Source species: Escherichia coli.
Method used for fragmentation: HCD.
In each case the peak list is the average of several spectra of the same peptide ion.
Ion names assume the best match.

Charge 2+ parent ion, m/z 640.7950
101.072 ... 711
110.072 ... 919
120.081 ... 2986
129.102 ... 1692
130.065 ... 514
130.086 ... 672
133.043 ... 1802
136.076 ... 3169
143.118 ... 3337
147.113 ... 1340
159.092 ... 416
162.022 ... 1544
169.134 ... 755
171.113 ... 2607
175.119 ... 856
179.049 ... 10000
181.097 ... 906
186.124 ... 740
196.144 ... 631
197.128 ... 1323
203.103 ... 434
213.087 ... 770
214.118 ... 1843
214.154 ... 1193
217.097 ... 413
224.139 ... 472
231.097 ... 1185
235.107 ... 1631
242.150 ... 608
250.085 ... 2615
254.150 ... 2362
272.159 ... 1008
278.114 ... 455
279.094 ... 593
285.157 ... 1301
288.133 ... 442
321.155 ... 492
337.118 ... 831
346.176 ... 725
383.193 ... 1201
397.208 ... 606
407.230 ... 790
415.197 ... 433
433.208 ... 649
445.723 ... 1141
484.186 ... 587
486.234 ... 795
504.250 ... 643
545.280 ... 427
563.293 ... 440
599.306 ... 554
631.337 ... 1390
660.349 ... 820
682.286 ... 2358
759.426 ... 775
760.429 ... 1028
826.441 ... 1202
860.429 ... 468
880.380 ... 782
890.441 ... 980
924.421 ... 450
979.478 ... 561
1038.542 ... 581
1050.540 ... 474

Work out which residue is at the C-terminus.
Cysteine, symbol C.

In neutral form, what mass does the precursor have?
Evaluating 2 × (m/z − 1.00728) gives 1279.575 Da.

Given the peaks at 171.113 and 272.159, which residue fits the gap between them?
Gap of 101.046 observed, consistent with residue mass 101.048 for threonine (T).

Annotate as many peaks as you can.
179.049,y1
143.118,a2
120.081,imm F
250.085,y2
171.113,b2
254.150,b3-H2O
682.286,y6
133.043,imm C(cam)
235.107,internal-FS
383.193,b4-H2O
231.097,internal-TE
272.159,b3
337.118,y3
880.380,y8
213.087,internal-TE-H2O
346.176,internal-PTF
433.208,internal-PTFS
504.250,internal-PTFSA
397.208,internal-PTPT
484.186,y4
599.306,b6
203.103,internal-TE-CO
217.097,internal-FS-H2O

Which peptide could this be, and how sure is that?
{"GITEPTPTFSAC(cam)": "firm"}